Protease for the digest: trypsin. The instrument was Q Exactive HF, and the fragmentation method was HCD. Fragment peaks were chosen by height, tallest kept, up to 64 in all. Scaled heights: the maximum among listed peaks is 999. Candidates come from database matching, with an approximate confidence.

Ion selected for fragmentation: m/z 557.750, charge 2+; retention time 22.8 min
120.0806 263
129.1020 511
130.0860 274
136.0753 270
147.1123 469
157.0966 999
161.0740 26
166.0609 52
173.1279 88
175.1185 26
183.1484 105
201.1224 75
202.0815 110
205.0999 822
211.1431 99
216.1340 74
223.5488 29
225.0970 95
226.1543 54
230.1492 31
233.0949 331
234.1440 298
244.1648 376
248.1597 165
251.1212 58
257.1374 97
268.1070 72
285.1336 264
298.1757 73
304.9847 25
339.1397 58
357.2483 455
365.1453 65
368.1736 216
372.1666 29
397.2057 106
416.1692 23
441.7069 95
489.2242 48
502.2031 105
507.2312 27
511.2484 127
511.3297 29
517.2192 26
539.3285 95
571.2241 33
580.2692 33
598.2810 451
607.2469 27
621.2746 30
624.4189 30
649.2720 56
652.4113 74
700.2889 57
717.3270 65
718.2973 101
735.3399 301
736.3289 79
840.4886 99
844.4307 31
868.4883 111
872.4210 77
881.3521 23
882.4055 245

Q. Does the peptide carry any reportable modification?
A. Modifications to report: none.

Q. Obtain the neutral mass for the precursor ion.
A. The expression (m/z − 1.00728) × 2 evaluates to 1113.485 Da.

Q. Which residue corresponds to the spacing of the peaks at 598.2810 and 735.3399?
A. The interval measures 137.0589 and matches histidine (H), residue mass 137.0589.

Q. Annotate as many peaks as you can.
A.
imm F 120.0806
y1-H2O 129.1020
y1-NH3 130.0860
imm Y 136.0753
y1 147.1123
internal SN 202.0815
a2 205.0999
y2-H2O 216.1340
internal HS 225.0970
b2 233.0949
y2 234.1440
internal FH-CO 257.1374
internal FH 285.1336
internal HSN 339.1397
internal SNY 365.1453
y6(2+) 368.1736
internal FHS 372.1666
y3 397.2057
y7(2+) 441.7069
a4 489.2242
internal HSNY 502.2031
y8(2+) 507.2312
y4 511.2484
b4 517.2192
y5-H2O 580.2692
y5 598.2810
b6-H2O 700.2889
y6-H2O 717.3270
b6 718.2973
y6 735.3399
b7 881.3521
y7 882.4055

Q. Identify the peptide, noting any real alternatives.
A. TMFHSNYSK
How sure: almost certain
Alternative assignments: none in contention